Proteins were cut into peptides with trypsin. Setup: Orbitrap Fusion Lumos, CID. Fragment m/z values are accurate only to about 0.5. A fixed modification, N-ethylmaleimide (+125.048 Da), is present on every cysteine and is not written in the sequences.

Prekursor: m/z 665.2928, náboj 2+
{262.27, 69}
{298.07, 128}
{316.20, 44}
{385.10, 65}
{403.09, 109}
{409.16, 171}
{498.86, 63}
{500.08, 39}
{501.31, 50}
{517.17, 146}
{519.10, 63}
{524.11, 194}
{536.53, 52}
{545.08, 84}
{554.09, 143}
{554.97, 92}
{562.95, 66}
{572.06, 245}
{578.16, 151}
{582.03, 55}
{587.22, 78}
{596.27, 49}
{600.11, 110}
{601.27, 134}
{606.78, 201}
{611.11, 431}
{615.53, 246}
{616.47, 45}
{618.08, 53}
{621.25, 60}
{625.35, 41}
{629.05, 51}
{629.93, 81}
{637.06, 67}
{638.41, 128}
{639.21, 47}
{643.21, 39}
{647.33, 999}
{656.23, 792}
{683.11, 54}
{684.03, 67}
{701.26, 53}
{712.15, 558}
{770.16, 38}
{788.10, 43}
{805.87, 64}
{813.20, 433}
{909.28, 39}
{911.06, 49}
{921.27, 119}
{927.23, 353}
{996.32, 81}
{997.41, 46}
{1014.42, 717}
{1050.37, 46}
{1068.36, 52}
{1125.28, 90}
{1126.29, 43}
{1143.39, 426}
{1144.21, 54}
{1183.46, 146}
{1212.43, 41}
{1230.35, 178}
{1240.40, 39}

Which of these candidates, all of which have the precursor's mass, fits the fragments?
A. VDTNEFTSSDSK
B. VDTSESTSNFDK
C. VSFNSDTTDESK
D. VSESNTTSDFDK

VSESNTTSDFDK (D). Matched b and y ions: 5 for A, 11 for B, 7 for C and 20 for D.

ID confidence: 99%
Ion assignments: 298.07: b3-H2O+ | 316.20: b3+ | 385.10: b4-H2O+ | 403.09: b4+ | 409.16: y3+ | 517.17: b5+ | 524.11: y4+ | 572.06: y10++ | 600.11: b6-H2O+ | 601.27: b6-NH3+ | 606.78: y11-H2O++ | 611.11: y5+ | 615.53: y11++ | 618.08: b6+ | 656.23: precursor-H2O++ | 701.26: b7-H2O+ | 712.15: y6+ | 788.10: b8-H2O+ | 813.20: y7+ | 909.28: y8-H2O+ | 921.27: b9+ | 927.23: y8+ | 996.32: y9-H2O+ | 1014.42: y9+ | 1050.37: b10-H2O+ | 1068.36: b10+ | 1125.28: y10-H2O+ | 1143.39: y10+ | 1144.21: y10+ M+1 | 1183.46: b11+ | 1212.43: y11-H2O+ | 1230.35: y11+